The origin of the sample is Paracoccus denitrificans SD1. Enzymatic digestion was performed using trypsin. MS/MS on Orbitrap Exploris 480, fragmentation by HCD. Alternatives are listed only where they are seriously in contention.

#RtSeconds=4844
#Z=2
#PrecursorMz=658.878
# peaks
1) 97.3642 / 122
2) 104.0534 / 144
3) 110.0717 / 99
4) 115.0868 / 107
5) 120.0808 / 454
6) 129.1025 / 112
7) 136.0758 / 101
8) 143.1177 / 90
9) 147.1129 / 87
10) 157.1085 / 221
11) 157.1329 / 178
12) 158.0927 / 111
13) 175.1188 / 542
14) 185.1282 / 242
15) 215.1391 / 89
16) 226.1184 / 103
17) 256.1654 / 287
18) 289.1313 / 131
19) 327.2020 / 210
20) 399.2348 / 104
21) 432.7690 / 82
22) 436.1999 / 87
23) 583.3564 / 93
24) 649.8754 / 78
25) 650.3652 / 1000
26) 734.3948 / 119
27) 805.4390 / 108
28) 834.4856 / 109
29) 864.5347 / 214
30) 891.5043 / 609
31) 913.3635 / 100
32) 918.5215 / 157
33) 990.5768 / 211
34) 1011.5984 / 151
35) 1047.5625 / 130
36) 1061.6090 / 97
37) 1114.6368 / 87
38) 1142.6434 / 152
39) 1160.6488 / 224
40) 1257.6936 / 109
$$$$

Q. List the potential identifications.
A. RIEIAPLAFMR (confidence 0.99)

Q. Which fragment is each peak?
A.
  650.3652 p-17(2+)
  175.1188 y1
  120.0808 imm F
  185.1282 int IA
  1160.6488 y10
  157.1085 y1-18
  864.5347 b8
  157.1329 int IA-28
  918.5215 y8
  1142.6434 b10
  1011.5984 b9
  104.0534 imm M
  289.1313 y2-17
  1047.5625 y9
  734.3948 y6
  158.0927 y1-17
  805.4390 y7
  399.2348 b3
  583.3564 b5
  436.1999 y3-17
  1114.6368 a10
  432.7690 b8(2+)
  649.8754 p-18(2+)

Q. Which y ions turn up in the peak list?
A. y1, y6, y7, y8, y9 and y10.

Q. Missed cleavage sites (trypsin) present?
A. Yes: after R1 (1 in all).

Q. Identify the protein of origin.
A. PhoH-like protein (Pden_3692, A1B8B5), residues 229 to 239.

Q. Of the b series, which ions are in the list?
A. b3, b5, b8, b9 and b10.